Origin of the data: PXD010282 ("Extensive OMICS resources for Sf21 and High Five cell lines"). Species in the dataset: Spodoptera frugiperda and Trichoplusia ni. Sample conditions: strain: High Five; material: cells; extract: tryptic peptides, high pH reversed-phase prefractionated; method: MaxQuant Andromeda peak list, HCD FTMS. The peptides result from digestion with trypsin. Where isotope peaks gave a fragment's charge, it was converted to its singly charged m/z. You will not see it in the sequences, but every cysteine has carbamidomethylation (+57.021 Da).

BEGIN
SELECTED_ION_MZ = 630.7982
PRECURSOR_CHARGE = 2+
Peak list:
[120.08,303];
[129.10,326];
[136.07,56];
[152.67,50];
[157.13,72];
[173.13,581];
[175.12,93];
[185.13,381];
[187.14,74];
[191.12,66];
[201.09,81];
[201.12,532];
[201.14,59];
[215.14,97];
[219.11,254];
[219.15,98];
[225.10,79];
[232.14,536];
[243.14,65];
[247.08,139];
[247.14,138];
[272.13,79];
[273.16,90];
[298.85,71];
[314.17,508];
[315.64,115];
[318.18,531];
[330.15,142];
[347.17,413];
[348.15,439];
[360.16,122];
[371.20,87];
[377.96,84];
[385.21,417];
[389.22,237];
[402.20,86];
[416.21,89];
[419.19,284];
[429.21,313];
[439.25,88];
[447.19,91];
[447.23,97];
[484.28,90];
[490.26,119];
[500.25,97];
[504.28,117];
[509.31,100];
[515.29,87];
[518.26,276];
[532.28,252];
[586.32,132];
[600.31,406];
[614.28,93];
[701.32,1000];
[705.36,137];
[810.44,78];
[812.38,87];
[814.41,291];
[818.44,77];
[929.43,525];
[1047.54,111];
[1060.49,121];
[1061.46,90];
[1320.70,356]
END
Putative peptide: SLMDIAPADN(deam)GR (99%)
Modifications: deamidation on N10
Elemental formula: C51H85N15O20S
Theoretical neutral mass: 1259.5816 Da
Bonds covered: 8 of 11
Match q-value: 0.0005
Protein: DNA topoisomerase 2 (LOC113498195, A0A7E5W079)
Organism: Trichoplusia ni
Precursor neutral mass: 1259.582 Da
Order not fixed by the main ion series: S1-L2, P7-D9
Annotation: 175.12 is y1; 232.14 is y2; 347.17 is y3; 315.64 is y6^2+; 701.32 is y7; 814.41 is y8; 929.43 is y9; 1060.49 is y10; 201.12 is b2; 447.19 is b4; 330.15 is y3-NH3; 173.13 is a2; 419.19 is a4; 360.16 is int. LMD